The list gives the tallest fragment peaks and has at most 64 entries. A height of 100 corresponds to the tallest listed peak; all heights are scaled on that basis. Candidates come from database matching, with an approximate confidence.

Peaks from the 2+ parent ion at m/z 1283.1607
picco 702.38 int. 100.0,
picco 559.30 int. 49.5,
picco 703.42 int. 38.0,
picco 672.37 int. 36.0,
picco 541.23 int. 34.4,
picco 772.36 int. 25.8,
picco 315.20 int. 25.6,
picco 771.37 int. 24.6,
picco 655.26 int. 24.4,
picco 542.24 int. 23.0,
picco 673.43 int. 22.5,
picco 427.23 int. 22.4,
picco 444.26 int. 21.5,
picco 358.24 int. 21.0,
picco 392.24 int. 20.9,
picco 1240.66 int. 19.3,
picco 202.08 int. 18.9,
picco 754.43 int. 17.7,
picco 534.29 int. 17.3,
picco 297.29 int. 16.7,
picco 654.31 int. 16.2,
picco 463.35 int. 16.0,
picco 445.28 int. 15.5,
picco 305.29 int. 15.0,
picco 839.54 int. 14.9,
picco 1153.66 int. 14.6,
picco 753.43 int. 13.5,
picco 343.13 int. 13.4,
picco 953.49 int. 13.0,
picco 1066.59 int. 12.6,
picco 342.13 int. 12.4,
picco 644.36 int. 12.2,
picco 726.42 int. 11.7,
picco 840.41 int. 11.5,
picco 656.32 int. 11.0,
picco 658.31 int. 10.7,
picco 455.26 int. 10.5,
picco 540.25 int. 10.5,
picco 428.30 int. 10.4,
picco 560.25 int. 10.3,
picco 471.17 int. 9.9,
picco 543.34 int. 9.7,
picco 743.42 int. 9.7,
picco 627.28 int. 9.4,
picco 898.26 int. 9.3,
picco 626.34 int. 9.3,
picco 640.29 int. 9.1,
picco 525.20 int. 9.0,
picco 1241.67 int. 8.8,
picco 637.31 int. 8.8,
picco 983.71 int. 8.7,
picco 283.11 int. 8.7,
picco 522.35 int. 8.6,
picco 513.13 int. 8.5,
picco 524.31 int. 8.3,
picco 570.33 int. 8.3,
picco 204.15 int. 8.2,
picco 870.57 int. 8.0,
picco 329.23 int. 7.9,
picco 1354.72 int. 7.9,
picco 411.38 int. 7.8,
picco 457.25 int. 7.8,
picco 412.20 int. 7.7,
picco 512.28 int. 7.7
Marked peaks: 204.15 y2 | 305.29 y3 | 392.24 y4 | 463.35 y5 | 534.29 y6 | 702.38 y8 | 839.54 y9 | 953.49 y10 | 1066.59 y11 | 1153.66 y12 | 1240.66 y13 | 898.26 y18++ | 202.08 b2 | 315.20 b3 | 444.26 b4 | 559.30 b5 | 672.37 b6 | 771.37 b7 | 870.57 b8 | 427.23 b4-NH3 | 541.23 b5-H2O | 654.31 b6-H2O | 655.26 b6-NH3 | 753.43 b7-H2O | 754.43 b7-NH3 | 644.36 a6 | 743.42 a7 | 560.25 b5 M+1 | 656.32 b6-NH3 M+1 | 703.42 y8 M+1 | 1241.67 y13 M+1
Proposed peptides: {"NSLEDLVVNDILSSLNHPAAASTGK": "confident, 99%"}
Modified residues: none | Theoretical neutral mass: 2564.3082 Da | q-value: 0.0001 | Protein: Virion structural protein (SPN3US_0142, G5DEN5) | Measured neutral mass: 2564.307 Da | Stretches of unproven order: N1-S2, N9-L12, P18-A19, G24-K25

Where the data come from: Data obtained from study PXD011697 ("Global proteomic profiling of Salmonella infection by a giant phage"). Organism of origin: Salmonella phage SPN3US. Proteins were proteolysed with trypsin. Data acquired on Orbitrap Fusion Lumos. Fragment masses are of low resolution, good to about 0.5 m/z.